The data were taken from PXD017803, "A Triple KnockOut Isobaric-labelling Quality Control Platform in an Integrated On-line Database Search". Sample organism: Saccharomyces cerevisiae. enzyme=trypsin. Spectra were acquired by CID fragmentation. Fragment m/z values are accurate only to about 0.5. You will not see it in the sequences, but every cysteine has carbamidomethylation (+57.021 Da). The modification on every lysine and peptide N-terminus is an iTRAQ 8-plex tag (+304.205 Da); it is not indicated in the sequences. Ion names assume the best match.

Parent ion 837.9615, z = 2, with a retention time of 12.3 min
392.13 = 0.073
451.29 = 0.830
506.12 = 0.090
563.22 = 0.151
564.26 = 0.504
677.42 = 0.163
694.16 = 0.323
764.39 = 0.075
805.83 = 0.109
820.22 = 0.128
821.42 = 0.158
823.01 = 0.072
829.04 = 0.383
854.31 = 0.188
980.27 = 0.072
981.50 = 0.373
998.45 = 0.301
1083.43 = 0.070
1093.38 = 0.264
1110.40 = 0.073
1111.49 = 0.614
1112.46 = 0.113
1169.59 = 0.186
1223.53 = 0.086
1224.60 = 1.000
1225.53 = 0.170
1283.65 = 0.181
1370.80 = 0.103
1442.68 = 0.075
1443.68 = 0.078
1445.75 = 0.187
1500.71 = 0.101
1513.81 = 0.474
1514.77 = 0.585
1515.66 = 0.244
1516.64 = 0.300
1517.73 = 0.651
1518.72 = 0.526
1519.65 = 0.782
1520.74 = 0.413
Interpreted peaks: 451.29 (y1) | 564.26 (y2) | 677.42 (y3) | 764.39 (y4) | 821.42 (y5) | 981.50 (y6) | 1169.59 (y8) | 1283.65 (y9) | 392.13 (b1) | 506.12 (b2) | 563.22 (b3) | 694.16 (b4) | 854.31 (b5) | 998.45 (b7) | 1111.49 (b8) | 1224.60 (b9) | 980.27 (b7-H2O) | 1093.38 (b8-H2O) | 1083.43 (a8) | 829.04 (precursor-H2O²⁺) | 1225.53 (b9 13C)
Candidates:
1. SNGMCGSIIK 0.99
Modified residues: only the fixed ones
Formula: C56[13C]14H123N19[15N]2O21S2
Mass error: +1.8 ppm
Cleavages seen: 9 of 9
From protein: Glutamate--tRNA ligase, cytoplasmic (GUS1, P46655)
Location: 130-139
Measured neutral mass: 1673.908 Da
Residues the ladder does not order: none